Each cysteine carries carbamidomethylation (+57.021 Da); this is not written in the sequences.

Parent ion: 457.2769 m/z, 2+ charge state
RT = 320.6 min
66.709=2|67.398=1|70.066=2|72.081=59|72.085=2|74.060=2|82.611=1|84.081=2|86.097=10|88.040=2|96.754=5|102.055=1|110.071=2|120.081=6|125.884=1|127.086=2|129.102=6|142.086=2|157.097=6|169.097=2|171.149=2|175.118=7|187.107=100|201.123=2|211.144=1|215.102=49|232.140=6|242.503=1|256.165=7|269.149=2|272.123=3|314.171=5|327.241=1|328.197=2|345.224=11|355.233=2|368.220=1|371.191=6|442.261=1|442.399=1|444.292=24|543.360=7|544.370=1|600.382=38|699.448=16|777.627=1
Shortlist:
1) DVVGVVIGR	high, 99%
Mods: none; Formula: C40H72N12O12; Mass error: -0.0 ppm; Explained intensity: 87%; Bond coverage: 7 of 8; Measured neutral mass: 912.539 Da; Stretches of unproven order: D1-V2
Fragment assignments:
66.709=2 (n/a)|67.398=1 (n/a)|70.066=2 (n/a)|72.081=59 (imm. V)|72.085=2 (n/a)|74.060=2 (n/a)|82.611=1 (n/a)|84.081=2 (n/a)|86.097=10 (imm. L/I)|88.040=2 (a1)|96.754=5 (n/a)|102.055=1 (n/a)|110.071=2 (n/a)|120.081=6 (n/a)|125.884=1 (n/a)|127.086=2 (n/a)|129.102=6 (internal-VG-CO)|142.086=2 (n/a)|157.097=6 (internal-VG)|169.097=2 (n/a)|171.149=2 (n/a)|175.118=7 (y1)|187.107=100 (a2)|201.123=2 (n/a)|211.144=1 (n/a)|215.102=49 (b2)|232.140=6 (y2)|242.503=1 (n/a)|256.165=7 (internal-VVG)|269.149=2 (n/a)|272.123=3 (n/a)|314.171=5 (b3)|327.241=1 (n/a)|328.197=2 (y3-NH3)|345.224=11 (y3)|355.233=2 (internal-VVGV)|368.220=1 (n/a)|371.191=6 (b4)|442.261=1 (n/a)|442.399=1 (n/a)|444.292=24 (y4)|543.360=7 (y5)|544.370=1 (n/a)|600.382=38 (y6)|699.448=16 (y7)|777.627=1 (n/a)

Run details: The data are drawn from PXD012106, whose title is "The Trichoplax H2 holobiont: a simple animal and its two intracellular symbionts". The biological source of the sample is Trichoplax sp. H2. The sample: material: whole animals. Peptides were produced with trypsin as the protease. Setup: Q Exactive, HCD.